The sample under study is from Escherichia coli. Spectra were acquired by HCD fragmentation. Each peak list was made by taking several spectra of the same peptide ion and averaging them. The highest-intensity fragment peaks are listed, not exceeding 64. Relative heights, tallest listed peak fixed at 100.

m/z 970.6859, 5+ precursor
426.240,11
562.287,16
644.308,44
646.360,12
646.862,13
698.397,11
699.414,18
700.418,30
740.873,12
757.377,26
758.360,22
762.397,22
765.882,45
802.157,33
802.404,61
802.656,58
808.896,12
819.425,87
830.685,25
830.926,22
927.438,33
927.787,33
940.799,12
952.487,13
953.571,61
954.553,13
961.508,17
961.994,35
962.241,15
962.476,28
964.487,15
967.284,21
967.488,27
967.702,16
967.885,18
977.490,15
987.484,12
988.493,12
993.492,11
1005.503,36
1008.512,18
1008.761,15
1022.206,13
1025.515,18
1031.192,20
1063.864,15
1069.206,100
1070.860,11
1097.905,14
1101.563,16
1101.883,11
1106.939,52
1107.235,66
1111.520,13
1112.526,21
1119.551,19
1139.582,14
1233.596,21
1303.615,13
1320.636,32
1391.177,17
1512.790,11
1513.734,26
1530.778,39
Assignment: IYGQAVHFVNTRDDMPEATRVHLEPTIN(+0.98)LPLSNNWGSINTEAK
How sure: about even, 60%
Lower-ranked matches: IYGQAVHFVN(+0.98)TRDDMPEATRVHLEPTINLPLSNNWGSINTEAK (less likely, 25%)
Protein match: LPS-assembly protein LptD (lptD, P31554) | Location: 410-452 | Protein's organism: Escherichia coli
Explained peaks, assuming the first: 562.287: y_5, 757.377: y_14-NH3++, 762.397: y_7, 765.882: y_14++, 802.404: y_8-NH3, 808.896: b_14++, 819.425: y_8, 927.438: b_24+++, 927.787: b_24+++ iso1, 967.284: p-NH3^5, 967.488: p-NH3^5 iso1, 967.702: p-NH3^5 iso2, 987.484: b_17++, 988.493: y_9-NH3, 993.492: b_26+++, 1005.503: y_9, 1031.192: b_27+++, 1101.563: y_10-H2O, 1107.235: b_29+++, 1112.526: b_10-NH3, 1119.551: y_10, 1139.582: b_30+++, 1233.596: y_11, 1303.615: y_12-NH3, 1320.636: y_12, 1512.790: y_14-H2O, 1513.734: y_14-NH3, 1530.778: y_14